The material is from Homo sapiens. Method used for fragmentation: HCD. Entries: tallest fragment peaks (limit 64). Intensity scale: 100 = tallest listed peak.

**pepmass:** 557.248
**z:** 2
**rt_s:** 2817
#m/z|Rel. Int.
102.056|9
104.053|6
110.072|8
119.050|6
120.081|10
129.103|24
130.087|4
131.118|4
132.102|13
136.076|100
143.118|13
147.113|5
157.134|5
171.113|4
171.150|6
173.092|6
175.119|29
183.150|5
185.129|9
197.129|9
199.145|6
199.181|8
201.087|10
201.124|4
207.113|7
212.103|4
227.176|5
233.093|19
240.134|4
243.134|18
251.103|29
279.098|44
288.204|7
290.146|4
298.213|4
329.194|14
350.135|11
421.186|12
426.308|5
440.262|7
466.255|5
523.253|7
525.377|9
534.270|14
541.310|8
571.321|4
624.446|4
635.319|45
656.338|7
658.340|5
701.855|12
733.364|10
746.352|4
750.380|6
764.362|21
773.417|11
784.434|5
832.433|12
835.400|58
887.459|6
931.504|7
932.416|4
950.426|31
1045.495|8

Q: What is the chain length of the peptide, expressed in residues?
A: It contains 9 residues.

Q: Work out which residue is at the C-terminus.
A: R = arginine.

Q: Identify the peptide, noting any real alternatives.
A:
1. YDAETLMDR 99%

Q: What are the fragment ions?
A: 175.119 is y1, 290.146 is y2, 421.186 is y3, 534.270 is y4, 635.319 is y5, 764.362 is y6, 835.400 is y7, 950.426 is y8, 279.098 is b2, 350.135 is b3, 746.352 is y6-H2O, 932.416 is y8-H2O, 251.103 is a2, 173.092 is internal AE-CO, 201.087 is internal AE, 102.056 is imm E, 104.053 is imm M, 136.076 is imm Y

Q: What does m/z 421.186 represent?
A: m/z 421.186 is due to y3, that is, the last 3 residues (MDR), charge 1+.

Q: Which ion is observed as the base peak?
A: The peak at m/z 136.076 is assigned to imm Y, which represents the immonium ion of tyrosine.